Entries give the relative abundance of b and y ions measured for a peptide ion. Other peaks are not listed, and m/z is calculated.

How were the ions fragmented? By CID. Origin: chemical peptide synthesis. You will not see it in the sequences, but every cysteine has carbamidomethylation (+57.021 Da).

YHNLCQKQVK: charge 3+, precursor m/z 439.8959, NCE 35
peak 147.113 26 y1+; peak 246.181 23 y2+; peak 301.130 61 b2+; peak 315.700 2 y5++; peak 374.240 58 y3+; peak 395.716 30 y6++; peak 415.172 73 b3+; peak 452.258 30 y7++; peak 472.724 51 b7++; peak 502.335 4 y4+;
peak 509.279 100 y8++; peak 528.257 26 b4+; peak 536.753 31 b8++; peak 577.809 76 y9++; peak 586.287 61 b9++; peak 630.393 3 y5+; peak 816.346 2 b6+; peak 944.441 2 b7+

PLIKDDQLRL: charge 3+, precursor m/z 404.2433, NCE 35
peak 211.144 13 b2+; peak 284.179 7 b5++; peak 288.203 11 y2+; peak 324.228 7 b3+; peak 341.692 32 b6++; peak 380.203 1 y6++; peak 444.251 26 y7++; peak 452.323 2 b4+; peak 500.793 100 y8++; peak 529.346 29 y4+;
peak 540.314 4 b9++; peak 557.335 59 y9++; peak 567.350 3 b5+; peak 644.373 6 y5+; peak 759.400 16 y6+; peak 887.495 4 y7+

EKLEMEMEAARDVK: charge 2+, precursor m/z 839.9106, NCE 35
peak 246.181 1 y2+; peak 258.145 24 b2+; peak 361.208 6 y3+; peak 371.229 33 b3+; peak 446.201 10 b7++; peak 460.237 2 y8++; peak 500.271 16 b4+; peak 510.722 3 b8++; peak 517.309 2 y4+; peak 524.758 3 y9++;
peak 546.241 3 b9++; peak 581.760 7 b10++; peak 588.346 4 y5+; peak 590.278 1 y10++; peak 631.312 4 b5+; peak 654.800 22 y11++; peak 659.383 6 y6+; peak 711.342 11 y12++; peak 717.324 7 b12++; peak 760.355 5 b6+;
peak 766.858 22 b13++; peak 775.389 49 y13++; peak 788.426 10 y7+; peak 891.395 3 b7+; peak 919.467 2 y8+; peak 1020.438 1 b8+; peak 1048.509 2 y9+; peak 1091.475 2 b9+; peak 1162.512 16 b10+; peak 1179.550 3 y10+;
peak 1308.592 100 y11+; peak 1318.613 8 b11+; peak 1421.676 59 y12+; peak 1532.708 74 b13+

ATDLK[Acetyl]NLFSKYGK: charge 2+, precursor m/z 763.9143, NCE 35
peak 288.119 9 b3+; peak 367.198 31 y3+; peak 399.721 2 b7++; peak 401.203 7 b4+; peak 478.764 1 y8++; peak 495.293 13 y4+; peak 563.816 20 y9++; peak 571.309 11 b5+; peak 580.819 1 b10++; peak 582.325 42 y5+;
peak 620.358 74 y10++; peak 662.351 1 b11++; peak 677.872 56 y11++; peak 685.352 6 b6+; peak 690.862 2 b12++; peak 728.396 17 y12++; peak 729.393 62 y6+; peak 798.436 15 b7+; peak 842.477 28 y7+; peak 945.504 14 b8+;
peak 956.520 100 y8+; peak 1032.536 7 b9+; peak 1126.625 52 y9+; peak 1160.631 7 b10+; peak 1239.710 7 y10+; peak 1323.694 33 b11+; peak 1354.737 8 y11+; peak 1380.716 16 b12+

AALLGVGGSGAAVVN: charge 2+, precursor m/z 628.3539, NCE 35
peak 232.129 23 y2+; peak 256.166 8 b3+; peak 331.198 6 y3+; peak 369.250 14 b4+; peak 402.235 7 y4+; peak 426.271 5 b5+; peak 473.272 2 y5+; peak 525.340 89 b6+; peak 530.293 6 y6+; peak 582.361 12 b7+;
peak 617.325 4 y7+; peak 639.382 1 b8+; peak 674.347 7 y8+; peak 726.414 6 b9+; peak 731.368 100 y9+; peak 783.436 2 b10+; peak 830.437 4 y10+; peak 854.473 13 b11+; peak 887.458 39 y11+; peak 925.510 17 b12+;
peak 1000.542 8 y12+; peak 1024.579 97 b13+; peak 1123.647 79 b14+

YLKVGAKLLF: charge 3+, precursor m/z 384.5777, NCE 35
peak 166.086 63 y1+; peak 252.663 3 b4++; peak 260.678 12 y4++; peak 277.155 17 b2+; peak 279.170 4 y2+; peak 281.173 2 b5++; peak 296.197 4 y5++; peak 316.692 3 b6++; peak 324.708 14 y6++; peak 374.242 3 y7++;
peak 405.250 3 b3+; peak 437.281 6 b8++; peak 438.289 57 y8++; peak 493.823 81 b9++; peak 494.831 100 y9++; peak 504.318 5 b4+; peak 520.349 7 y4+; peak 561.340 2 b5+; peak 591.386 3 y5+; peak 632.377 3 b6+;
peak 648.408 7 y6+; peak 747.476 7 y7+; peak 760.472 1 b7+